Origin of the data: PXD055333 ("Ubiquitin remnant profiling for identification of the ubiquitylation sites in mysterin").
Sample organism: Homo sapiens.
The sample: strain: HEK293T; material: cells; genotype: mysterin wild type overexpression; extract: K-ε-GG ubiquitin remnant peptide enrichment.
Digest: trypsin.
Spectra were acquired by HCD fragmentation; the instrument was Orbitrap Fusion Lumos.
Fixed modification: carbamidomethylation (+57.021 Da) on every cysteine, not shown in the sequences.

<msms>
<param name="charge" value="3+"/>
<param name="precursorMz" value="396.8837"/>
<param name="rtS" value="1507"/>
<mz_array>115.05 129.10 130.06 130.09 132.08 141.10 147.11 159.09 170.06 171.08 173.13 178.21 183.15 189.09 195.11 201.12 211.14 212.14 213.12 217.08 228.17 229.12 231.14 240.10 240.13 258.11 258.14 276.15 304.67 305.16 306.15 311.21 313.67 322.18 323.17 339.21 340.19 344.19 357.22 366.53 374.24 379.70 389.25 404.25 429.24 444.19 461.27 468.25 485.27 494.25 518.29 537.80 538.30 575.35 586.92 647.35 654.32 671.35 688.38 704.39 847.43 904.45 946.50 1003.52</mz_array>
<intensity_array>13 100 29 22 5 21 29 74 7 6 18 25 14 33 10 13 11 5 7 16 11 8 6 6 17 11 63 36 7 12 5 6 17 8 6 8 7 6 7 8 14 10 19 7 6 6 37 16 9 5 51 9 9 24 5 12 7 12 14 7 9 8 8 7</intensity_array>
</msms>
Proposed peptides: {"KVEQWK[GG]EK": "very strong, 99%"}
Modified residues: a diglycine remnant of ubiquitin on K6 | Elemental formula: C53H85N15O16 | Calculated mass: 1187.6299 Da | Explained intensity: 46% | Cleavages seen: 6 of 7 | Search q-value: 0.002 | Protein: Polycomb group protein ASXL1 (ASXL1, Q8IXJ9) | Location: 346-353 | Taxon: Homo sapiens | Neutral mass: 1187.629 Da | Order not shown by the fragments: K1-V2
Assignments: y1-H2O (129.10), W immonium (159.09), y2-H2O (258.14), y3 (518.29), y2 (276.15), y1 (147.11), y1-NH3 (130.09), b4-NH3 (468.25), b5 (671.35), b2-NH3 (211.14), b2 (228.17), b4 (485.27), b3-H2O (339.21), b3 (357.22), y4 (704.39), b3-NH3 (340.19), b5-NH3 (654.32), EQW internal (444.19)